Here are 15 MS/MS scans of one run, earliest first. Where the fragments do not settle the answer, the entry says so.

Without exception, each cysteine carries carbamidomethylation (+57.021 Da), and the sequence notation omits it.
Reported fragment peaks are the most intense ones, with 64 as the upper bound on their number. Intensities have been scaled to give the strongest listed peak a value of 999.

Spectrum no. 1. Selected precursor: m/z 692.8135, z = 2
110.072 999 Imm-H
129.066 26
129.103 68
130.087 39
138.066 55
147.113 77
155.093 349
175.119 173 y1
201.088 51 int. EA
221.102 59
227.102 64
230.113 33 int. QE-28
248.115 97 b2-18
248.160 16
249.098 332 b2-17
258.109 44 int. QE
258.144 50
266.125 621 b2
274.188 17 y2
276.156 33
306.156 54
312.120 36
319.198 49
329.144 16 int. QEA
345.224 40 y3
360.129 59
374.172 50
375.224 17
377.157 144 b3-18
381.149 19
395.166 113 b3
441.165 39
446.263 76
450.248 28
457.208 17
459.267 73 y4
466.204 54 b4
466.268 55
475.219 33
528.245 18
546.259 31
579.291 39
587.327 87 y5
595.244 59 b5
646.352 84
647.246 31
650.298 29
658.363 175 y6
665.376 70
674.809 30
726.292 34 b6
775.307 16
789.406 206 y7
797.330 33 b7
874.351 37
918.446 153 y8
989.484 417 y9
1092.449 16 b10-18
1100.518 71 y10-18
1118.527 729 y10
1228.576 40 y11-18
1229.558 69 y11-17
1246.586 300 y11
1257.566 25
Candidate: HQEAEMAQNAVR with an M+1 precursor
P(correct): 90%
Protein's organism: Homo sapiens; Neutral mass: 1383.612 Da (M+1 peak)

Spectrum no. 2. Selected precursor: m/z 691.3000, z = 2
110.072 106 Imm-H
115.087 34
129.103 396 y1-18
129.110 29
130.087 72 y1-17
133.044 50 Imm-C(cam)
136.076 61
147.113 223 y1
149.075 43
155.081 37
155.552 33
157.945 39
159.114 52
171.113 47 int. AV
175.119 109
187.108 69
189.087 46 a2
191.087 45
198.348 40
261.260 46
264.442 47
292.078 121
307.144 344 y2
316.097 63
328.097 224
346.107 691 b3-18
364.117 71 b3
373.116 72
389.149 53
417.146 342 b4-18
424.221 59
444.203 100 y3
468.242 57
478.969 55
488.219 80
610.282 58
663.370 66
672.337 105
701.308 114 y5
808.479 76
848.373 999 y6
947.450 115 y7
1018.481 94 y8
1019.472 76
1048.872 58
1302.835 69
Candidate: ESM[Oxidation]AVFEQHCK
P(correct): 99%
Protein's organism: Homo sapiens; Neutral mass: 1380.585 Da

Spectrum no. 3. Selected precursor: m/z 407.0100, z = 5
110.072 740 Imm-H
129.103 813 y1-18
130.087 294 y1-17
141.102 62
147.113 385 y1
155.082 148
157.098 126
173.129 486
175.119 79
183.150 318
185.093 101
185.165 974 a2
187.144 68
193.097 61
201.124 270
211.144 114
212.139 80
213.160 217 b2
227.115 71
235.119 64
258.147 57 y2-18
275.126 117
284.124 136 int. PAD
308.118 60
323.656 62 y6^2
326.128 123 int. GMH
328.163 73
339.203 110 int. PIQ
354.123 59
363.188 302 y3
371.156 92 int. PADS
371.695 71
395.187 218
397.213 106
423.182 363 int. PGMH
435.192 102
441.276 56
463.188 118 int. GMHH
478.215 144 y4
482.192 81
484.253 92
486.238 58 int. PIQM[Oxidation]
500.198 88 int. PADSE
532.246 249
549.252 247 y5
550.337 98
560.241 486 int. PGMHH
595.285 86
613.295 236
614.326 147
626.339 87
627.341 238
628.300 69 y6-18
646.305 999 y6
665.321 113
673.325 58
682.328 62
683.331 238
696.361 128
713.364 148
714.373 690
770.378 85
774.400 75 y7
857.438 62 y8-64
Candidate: VLPGMHHPIQM[Oxidation]KPADSEK
P(correct): 45%
Lower-ranked matches: VLPGM[Oxidation]HHPIQMKPADSEK (45%)
Protein's organism: Homo sapiens; Neutral mass: 2030.014 Da

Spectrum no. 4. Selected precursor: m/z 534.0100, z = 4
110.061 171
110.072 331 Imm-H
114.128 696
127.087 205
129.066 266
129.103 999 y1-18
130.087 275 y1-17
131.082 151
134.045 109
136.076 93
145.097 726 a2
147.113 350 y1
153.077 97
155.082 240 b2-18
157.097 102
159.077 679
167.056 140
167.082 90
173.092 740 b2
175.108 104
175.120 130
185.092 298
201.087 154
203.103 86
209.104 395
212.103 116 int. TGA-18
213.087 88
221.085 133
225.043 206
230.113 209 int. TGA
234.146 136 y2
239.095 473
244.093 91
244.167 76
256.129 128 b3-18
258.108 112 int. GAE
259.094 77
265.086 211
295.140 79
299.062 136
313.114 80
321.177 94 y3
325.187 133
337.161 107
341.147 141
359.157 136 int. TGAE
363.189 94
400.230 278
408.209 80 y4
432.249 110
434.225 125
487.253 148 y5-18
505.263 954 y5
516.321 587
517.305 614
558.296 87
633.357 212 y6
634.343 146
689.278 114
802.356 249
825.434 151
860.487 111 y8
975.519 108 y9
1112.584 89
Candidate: ATTGAEETLM[Oxidation]HDQVKPSSSK
P(correct): 99%
Protein's organism: Homo sapiens; Neutral mass: 2132.011 Da

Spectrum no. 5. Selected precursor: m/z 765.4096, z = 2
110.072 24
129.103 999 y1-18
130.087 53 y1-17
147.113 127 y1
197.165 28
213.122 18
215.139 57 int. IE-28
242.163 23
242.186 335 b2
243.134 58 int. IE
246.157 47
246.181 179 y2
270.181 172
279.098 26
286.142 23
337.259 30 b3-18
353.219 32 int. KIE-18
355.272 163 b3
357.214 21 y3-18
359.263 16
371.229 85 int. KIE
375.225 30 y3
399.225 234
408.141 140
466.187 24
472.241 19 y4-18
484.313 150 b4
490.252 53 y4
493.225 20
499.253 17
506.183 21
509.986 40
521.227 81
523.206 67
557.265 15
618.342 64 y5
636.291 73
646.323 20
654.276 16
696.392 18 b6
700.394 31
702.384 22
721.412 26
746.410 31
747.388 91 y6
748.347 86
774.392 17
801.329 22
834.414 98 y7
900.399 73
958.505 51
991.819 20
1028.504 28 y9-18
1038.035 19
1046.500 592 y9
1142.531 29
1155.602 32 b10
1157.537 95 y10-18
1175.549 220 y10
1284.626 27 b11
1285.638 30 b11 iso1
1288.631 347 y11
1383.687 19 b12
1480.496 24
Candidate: IKIEPDSEKDEVK
P(correct): 99%
Protein's organism: Homo sapiens; Neutral mass: 1528.805 Da

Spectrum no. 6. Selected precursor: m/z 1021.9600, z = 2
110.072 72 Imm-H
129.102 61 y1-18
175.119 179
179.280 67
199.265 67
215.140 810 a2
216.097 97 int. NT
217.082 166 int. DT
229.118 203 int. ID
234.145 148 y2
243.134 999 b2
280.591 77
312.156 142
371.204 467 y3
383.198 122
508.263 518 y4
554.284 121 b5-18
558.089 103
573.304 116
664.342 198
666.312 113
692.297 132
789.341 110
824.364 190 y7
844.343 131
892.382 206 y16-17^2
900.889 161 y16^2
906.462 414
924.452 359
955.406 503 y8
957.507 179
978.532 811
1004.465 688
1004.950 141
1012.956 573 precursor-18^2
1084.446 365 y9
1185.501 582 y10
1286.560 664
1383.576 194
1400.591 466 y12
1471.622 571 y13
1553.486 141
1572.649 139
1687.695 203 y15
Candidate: EIIDTANTTEMNSDHHSK
P(correct): 99%
Protein's organism: Homo sapiens; Neutral mass: 2041.905 Da

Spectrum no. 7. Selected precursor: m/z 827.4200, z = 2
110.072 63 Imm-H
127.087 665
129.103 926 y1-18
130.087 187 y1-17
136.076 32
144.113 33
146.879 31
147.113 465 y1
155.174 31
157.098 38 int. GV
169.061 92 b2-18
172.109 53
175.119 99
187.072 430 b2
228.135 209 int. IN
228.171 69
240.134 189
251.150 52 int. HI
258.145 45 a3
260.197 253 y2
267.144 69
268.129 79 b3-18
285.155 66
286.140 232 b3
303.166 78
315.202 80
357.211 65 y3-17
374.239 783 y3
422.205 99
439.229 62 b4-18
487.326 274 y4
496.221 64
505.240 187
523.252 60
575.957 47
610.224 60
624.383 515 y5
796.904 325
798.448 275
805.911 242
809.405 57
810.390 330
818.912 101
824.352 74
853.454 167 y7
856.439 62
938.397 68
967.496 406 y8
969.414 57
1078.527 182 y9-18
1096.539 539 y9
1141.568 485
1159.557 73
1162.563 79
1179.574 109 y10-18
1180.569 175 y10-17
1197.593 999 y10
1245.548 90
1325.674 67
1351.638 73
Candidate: EGVK[Carbamyl]TENNDHINLK
P(correct): 90%
Protein's organism: Homo sapiens; Neutral mass: 1652.825 Da

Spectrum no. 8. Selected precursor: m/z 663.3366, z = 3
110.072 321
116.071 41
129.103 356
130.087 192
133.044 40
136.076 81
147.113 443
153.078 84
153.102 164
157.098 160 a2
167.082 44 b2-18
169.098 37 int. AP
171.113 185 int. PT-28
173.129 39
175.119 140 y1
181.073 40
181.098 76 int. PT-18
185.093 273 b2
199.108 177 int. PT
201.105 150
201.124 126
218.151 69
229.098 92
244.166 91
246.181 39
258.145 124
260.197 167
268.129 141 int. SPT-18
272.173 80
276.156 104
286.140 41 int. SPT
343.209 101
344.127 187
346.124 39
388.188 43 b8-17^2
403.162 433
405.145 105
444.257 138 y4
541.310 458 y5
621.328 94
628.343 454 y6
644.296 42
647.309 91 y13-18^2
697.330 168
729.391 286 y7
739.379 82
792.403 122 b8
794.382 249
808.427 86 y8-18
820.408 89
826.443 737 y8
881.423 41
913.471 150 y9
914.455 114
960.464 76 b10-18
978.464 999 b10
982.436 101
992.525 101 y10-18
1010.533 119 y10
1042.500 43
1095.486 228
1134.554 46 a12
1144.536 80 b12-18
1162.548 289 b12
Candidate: [Acetyl]-AAPPARADADPSPTSPPTAR
P(correct): 99%
Protein's organism: Homo sapiens; Neutral mass: 1986.988 Da

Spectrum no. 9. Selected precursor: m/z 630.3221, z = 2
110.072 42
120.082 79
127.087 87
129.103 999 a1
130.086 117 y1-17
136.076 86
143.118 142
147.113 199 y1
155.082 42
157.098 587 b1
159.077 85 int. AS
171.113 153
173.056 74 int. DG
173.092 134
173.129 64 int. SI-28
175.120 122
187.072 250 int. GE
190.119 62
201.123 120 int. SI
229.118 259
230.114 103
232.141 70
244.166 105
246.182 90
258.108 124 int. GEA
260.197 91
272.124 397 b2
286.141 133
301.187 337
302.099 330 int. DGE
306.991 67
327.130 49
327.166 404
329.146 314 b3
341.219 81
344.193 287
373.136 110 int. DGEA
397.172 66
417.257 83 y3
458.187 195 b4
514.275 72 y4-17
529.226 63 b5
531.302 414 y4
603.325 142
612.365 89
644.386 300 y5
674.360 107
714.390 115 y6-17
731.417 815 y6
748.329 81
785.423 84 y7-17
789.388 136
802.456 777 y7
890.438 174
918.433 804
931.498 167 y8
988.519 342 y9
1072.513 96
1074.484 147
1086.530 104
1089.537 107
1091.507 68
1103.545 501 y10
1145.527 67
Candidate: [Carbamyl]-LDGEASINNRK
P(correct): 99%
Protein's organism: Homo sapiens; Neutral mass: 1258.630 Da

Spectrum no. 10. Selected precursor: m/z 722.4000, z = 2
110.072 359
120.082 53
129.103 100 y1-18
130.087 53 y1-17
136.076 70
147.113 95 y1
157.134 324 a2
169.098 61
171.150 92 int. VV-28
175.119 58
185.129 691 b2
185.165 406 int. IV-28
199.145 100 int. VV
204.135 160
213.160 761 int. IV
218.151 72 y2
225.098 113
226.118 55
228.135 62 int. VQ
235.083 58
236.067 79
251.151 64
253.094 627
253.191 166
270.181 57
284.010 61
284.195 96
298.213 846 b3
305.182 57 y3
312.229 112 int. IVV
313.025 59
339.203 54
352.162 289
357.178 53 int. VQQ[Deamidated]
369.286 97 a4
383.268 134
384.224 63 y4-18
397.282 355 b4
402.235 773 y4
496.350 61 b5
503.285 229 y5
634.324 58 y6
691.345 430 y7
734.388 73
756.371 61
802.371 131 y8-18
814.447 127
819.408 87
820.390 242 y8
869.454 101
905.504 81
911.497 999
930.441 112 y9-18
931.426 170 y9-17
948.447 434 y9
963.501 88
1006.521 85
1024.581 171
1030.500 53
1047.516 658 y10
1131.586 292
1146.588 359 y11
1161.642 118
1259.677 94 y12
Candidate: ALIVVQQ[Deamidated]GMTPSAK
P(correct): 95%
Lower-ranked matches: ALIVVQ[Deamidated]QGMTPSAK (5%)
Protein's organism: Homo sapiens; Neutral mass: 1442.785 Da

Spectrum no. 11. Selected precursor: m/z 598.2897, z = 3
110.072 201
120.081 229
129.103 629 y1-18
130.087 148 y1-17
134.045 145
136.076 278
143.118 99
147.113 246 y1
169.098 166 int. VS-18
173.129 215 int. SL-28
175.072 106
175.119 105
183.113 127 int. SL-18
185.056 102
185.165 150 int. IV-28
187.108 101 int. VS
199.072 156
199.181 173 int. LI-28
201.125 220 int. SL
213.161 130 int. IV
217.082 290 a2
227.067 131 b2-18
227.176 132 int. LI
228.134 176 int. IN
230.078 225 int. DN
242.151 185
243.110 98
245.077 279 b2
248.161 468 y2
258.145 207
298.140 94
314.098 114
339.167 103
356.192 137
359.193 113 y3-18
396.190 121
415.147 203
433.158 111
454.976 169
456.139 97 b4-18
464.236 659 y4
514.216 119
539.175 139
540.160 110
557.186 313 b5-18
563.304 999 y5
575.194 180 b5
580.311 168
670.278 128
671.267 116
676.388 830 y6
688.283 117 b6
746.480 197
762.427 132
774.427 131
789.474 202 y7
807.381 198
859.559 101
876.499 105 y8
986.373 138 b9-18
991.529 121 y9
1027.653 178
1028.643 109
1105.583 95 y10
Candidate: EDNDTINDSLIVSETK
P(correct): 99%
Protein's organism: Homo sapiens; Neutral mass: 1791.847 Da

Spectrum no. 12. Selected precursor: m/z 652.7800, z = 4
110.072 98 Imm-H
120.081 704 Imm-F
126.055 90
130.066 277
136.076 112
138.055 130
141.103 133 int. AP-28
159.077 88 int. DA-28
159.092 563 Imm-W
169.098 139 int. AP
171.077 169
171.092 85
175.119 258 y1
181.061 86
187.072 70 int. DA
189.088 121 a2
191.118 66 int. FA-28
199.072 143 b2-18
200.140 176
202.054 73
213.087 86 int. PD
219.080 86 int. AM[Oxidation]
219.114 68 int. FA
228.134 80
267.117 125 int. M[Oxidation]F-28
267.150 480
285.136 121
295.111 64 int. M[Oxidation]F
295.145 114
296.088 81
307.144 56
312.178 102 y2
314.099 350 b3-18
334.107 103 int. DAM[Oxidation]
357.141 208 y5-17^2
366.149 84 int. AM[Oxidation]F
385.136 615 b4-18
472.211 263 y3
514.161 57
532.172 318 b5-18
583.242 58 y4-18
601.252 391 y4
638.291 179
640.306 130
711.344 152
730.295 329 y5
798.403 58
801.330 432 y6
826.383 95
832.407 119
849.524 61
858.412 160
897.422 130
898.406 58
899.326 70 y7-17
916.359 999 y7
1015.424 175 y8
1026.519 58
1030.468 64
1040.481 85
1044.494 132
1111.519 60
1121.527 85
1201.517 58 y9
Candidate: ESDAM[Oxidation]FAAERAPDWVDAEECHR
P(correct): 90%
Protein's organism: Homo sapiens; Neutral mass: 2607.091 Da

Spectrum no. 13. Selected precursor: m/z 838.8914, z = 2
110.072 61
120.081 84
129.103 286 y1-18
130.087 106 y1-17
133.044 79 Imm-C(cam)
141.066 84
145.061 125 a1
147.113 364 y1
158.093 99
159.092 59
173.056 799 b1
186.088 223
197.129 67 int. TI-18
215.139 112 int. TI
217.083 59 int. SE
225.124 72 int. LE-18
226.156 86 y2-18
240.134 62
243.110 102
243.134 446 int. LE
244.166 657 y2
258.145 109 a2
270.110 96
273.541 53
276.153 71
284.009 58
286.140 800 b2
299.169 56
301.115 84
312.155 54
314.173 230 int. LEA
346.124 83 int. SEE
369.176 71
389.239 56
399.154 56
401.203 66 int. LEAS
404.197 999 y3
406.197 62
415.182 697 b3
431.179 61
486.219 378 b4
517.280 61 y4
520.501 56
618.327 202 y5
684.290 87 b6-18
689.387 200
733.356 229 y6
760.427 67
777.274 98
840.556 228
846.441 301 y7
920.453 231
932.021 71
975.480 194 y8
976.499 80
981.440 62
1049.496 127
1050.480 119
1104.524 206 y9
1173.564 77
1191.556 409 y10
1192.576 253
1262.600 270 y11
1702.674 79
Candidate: [Carbamyl]-ELEASEELDTICPK
P(correct): 99%
Protein's organism: Homo sapiens; Neutral mass: 1675.768 Da

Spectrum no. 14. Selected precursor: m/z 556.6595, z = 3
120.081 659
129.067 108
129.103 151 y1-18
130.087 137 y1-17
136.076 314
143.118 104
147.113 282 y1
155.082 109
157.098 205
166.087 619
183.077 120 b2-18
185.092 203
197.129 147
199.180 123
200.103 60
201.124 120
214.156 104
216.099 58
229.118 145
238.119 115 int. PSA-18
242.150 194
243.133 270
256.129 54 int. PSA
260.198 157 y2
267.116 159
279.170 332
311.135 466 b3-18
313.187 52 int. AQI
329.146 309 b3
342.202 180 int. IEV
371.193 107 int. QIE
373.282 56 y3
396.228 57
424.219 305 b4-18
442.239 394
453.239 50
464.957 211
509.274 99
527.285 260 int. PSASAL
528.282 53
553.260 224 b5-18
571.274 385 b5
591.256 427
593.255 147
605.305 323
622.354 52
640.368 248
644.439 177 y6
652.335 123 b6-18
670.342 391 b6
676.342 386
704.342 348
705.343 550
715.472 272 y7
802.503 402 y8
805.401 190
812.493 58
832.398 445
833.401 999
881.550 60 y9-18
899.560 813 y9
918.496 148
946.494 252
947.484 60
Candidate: Q[Deamidated]AQIEVVPSASALIIK
P(correct): 50%
Lower-ranked matches: QAQ[Deamidated]IEVVPSASALIIK (45%)
Protein's organism: Homo sapiens; Neutral mass: 1666.957 Da

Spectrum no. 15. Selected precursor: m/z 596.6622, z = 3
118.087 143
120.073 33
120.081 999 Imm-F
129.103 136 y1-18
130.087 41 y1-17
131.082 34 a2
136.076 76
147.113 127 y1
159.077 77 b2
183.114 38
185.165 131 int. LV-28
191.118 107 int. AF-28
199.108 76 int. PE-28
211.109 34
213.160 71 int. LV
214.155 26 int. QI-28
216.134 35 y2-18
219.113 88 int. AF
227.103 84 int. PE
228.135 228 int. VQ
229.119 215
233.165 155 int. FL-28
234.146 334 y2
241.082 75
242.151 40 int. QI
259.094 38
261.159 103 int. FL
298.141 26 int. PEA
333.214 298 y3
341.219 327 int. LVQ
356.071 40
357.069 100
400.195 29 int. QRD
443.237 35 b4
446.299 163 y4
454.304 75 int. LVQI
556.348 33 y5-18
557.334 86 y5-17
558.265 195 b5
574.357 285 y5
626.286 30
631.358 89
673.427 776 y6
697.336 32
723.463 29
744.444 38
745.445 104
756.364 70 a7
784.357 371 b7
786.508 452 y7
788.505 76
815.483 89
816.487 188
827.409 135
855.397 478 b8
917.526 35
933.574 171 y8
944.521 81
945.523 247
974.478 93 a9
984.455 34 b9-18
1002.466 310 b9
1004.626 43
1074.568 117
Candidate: GTQRDPEAFLVQIVSK
P(correct): 99%
Protein's organism: Homo sapiens; Neutral mass: 1786.965 Da

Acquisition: Sample organism: Homo sapiens. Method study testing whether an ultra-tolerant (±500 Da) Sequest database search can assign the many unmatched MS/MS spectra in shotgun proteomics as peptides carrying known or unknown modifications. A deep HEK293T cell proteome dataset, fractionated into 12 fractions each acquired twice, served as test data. Sample details: strain: HEK293T; material: cells; method: Q Exactive, data-dependent MS/MS. The peptides come from proteins digested with trypsin. The experiment used HCD for fragmentation.